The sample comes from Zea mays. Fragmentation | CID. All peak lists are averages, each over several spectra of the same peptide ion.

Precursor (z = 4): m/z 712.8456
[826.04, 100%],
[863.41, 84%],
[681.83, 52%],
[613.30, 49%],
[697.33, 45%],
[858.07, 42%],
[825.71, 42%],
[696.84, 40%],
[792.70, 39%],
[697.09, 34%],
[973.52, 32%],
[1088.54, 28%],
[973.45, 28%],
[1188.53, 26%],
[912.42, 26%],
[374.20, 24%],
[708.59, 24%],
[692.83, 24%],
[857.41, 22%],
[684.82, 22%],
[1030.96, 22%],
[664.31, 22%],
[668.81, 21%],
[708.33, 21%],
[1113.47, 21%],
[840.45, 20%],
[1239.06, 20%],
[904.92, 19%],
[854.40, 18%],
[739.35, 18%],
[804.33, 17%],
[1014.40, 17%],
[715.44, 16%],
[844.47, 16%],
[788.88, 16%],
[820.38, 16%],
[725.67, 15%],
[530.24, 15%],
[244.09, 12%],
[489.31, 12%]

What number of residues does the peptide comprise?
Peptide length = 24 residues.

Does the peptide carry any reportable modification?
Yes, report oxidation on M2.

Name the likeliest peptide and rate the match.
LM[Oxidation]IVSDLDHTMVDHHDEENLSLLR (0.99)

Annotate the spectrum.
y6 = 715.44; y7 = 844.47; y8 = 973.52; y9 = 1088.54; y10(2+) = 613.30; y11(2+) = 681.83; y12(2+) = 739.35; y13(2+) = 788.88; y14(2+) = 854.40; y15(2+) = 904.92; y16(2+) = 973.45; y17(2+) = 1030.96; y20(2+) = 1188.53; y20(3+) = 792.70; y21(3+) = 825.71; y22(3+) = 863.41; y23(3+) = 912.42; b3 = 374.20; precursor-CH4SO(4+) = 696.84; precursor-H2O(4+) = 708.33; precursor-NH3(4+) = 708.59; internal-EN = 244.09; precursor-CH4SO(4+) isotope = 697.09; precursor-CH4SO(4+) 2nd isotope = 697.33; y21(3+) isotope = 826.04

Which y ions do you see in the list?
y6, y7, y8, y9, y10, y11, y12, y13, y14, y15, y16, y17, y20, y21, y22 and y23.